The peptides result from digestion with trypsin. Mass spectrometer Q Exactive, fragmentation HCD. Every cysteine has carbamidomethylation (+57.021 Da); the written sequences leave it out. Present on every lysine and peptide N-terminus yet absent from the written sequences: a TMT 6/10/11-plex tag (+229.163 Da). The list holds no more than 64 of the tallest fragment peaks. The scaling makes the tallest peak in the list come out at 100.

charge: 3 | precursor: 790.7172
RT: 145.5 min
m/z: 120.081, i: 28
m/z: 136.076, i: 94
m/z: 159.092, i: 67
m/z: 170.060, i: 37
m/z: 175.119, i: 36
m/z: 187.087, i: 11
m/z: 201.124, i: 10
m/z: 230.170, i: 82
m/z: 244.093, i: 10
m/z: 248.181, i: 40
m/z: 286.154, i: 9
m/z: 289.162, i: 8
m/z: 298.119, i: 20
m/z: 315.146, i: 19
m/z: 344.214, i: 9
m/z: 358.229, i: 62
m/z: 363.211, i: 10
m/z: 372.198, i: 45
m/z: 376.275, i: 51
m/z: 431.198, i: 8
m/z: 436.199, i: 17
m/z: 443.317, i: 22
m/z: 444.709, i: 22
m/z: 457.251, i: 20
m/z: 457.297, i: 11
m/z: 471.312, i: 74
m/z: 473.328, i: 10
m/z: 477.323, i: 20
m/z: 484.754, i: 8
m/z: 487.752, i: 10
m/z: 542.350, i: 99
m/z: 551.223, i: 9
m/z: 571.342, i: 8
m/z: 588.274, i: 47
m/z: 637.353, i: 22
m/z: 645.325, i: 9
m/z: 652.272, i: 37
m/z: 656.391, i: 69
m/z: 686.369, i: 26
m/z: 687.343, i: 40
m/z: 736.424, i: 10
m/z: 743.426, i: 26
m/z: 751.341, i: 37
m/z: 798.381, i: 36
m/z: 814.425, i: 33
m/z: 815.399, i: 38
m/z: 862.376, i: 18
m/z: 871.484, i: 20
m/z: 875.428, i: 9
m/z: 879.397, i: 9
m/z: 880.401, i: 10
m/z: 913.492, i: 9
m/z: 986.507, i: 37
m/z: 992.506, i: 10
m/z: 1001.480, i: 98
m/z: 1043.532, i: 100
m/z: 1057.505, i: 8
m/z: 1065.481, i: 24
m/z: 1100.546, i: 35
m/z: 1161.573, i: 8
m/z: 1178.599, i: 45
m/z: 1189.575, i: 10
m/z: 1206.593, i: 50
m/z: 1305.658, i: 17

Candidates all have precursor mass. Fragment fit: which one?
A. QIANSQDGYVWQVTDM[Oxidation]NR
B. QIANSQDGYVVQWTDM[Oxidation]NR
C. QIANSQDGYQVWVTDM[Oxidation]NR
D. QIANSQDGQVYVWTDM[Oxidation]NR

Which one? A, QIANSQDGYVWQVTDM[Oxidation]NR. Looking at matched b and y ions, we get 18 for A, 16 for B, 15 for C and 13 for D.

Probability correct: 0.99
Peak identities: immonium Y 136.076; immonium W 159.092; y1 175.119; int VT 201.124; tag ion 230.170; int QD 244.093; int VW 286.154; y2 289.162; int WQ 315.146; b1 358.229; y3-CH4SO 372.198; y7-H2O^2+ 431.198; y3 436.199; a2 443.317; b2 471.312; b3 542.350; y4 551.223; y5-CH4SO 588.274; y5 652.272; b4 656.391; y6-CH4SO 687.343; b5 743.426; y6 751.341; y7-CH4SO 815.399; y7-NH3 862.376; b6 871.484; y7 879.397; y7 iso1 880.401; b7 986.507; y8-CH4SO 1001.480; b8 1043.532; y8 1065.481; y9-CH4SO 1100.546; a9 1178.599; b9-NH3 1189.575; b9 1206.593; b10 1305.658